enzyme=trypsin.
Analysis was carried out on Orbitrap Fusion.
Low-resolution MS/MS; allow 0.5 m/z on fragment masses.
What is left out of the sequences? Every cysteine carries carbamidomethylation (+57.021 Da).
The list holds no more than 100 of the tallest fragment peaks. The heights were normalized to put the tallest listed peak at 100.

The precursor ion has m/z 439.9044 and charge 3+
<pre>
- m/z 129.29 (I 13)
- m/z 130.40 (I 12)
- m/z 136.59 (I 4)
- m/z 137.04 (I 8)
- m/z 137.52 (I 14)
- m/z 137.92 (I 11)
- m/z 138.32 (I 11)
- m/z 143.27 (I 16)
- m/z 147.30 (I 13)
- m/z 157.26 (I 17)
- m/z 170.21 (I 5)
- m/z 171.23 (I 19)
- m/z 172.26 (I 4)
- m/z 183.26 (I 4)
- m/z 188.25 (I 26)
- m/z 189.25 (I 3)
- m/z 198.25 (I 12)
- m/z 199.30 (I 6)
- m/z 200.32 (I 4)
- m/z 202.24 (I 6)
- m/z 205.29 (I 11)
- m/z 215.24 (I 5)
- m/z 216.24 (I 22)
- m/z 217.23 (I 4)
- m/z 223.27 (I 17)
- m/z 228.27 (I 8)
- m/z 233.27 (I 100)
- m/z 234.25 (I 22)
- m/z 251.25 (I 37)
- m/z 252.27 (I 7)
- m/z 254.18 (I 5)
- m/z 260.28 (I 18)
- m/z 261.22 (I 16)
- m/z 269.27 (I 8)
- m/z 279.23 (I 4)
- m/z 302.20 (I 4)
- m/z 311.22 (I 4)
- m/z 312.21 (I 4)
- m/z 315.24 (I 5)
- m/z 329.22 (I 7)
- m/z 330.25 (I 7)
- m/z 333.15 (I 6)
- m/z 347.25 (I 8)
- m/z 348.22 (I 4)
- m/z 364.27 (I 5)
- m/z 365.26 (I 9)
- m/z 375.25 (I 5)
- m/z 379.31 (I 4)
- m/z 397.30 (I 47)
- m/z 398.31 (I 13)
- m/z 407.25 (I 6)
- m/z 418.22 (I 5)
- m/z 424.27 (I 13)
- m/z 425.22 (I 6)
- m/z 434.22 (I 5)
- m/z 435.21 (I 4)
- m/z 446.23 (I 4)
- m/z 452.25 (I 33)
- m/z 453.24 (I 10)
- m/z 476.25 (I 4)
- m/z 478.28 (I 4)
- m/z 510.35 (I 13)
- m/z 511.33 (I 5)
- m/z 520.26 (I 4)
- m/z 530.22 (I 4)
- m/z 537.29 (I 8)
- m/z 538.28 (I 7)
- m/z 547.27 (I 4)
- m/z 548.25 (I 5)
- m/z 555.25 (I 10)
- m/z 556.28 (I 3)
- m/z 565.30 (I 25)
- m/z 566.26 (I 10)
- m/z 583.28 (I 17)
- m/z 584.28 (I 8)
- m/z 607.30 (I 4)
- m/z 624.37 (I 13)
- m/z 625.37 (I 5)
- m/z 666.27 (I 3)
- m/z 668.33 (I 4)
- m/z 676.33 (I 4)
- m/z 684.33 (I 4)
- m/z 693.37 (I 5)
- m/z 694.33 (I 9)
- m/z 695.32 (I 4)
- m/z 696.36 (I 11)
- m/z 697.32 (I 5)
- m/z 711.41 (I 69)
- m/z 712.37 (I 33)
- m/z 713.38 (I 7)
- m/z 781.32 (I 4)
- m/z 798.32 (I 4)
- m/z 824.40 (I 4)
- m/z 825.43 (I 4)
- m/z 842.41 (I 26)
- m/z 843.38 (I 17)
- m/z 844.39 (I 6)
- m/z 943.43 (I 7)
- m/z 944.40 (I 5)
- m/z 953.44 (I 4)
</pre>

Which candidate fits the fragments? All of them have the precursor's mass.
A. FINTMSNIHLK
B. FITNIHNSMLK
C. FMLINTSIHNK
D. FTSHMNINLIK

The answer is FINTMSNIHLK, option A. b and y ion matches: 17 for A, 9 for B, 8 for C and 5 for D.

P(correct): 99%
Peaks accounted for:
b(3)++: 188.25
a(2)+: 233.27
y(2)+: 260.28
a(3)+ or y(6)-H2O++: 347.25
b(3)+: 375.25
y(3)-H2O+: 379.31
y(3)+: 397.30
y(3)+ isotope: 398.31
b(8)-H2O++: 452.25
b(4)+: 476.25
y(4)+: 510.35
y(4)+ isotope: 511.33
b(5)+: 607.30
y(5)+: 624.37
y(5)+ isotope: 625.37
b(6)+: 694.33
b(6)+ isotope: 695.32
y(6)+: 711.41
y(6)+ isotope: 712.37
y(7)+: 842.41
y(7)+ isotope: 843.38